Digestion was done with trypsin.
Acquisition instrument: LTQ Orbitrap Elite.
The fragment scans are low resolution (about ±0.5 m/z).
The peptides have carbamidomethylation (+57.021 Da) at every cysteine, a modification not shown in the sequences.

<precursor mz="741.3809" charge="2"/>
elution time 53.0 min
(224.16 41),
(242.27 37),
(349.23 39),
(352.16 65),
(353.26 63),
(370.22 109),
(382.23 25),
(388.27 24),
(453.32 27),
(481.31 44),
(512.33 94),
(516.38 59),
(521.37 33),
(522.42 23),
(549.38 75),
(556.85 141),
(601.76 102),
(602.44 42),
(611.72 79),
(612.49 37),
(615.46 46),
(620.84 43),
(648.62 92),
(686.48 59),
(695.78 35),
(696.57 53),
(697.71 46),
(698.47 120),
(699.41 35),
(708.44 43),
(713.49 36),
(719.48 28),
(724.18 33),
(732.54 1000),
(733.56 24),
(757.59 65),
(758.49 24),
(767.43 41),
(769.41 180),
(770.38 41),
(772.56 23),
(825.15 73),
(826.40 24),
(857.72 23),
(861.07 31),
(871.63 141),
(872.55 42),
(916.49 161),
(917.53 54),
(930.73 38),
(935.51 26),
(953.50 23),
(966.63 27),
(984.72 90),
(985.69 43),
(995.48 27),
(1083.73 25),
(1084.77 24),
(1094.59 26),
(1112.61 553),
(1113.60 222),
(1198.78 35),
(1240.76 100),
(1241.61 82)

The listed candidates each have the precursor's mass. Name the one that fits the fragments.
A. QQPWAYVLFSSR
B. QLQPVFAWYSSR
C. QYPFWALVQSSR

Chosen: B (QLQPVFAWYSSR). Matches (b and y ions) = 4 for A, 12 for B and 1 for C.

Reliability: 0.99
Marked peaks:
349.23 y3
512.33 y4
698.47 y5
769.41 y6
916.49 y7
1112.61 y9
556.85 y9 2+
1240.76 y10
620.84 y10 2+
242.27 b2
370.22 b3
713.49 b6
1094.59 y9-H2O
224.16 b2-H2O
352.16 b3-H2O
549.38 b5-NH3
767.43 b7-NH3
953.50 b8-NH3
732.54 prec-H2O 2+
699.41 y5 M+1
770.38 y6 M+1
917.53 y7 M+1
1113.60 y9 M+1
1241.61 y10 M+1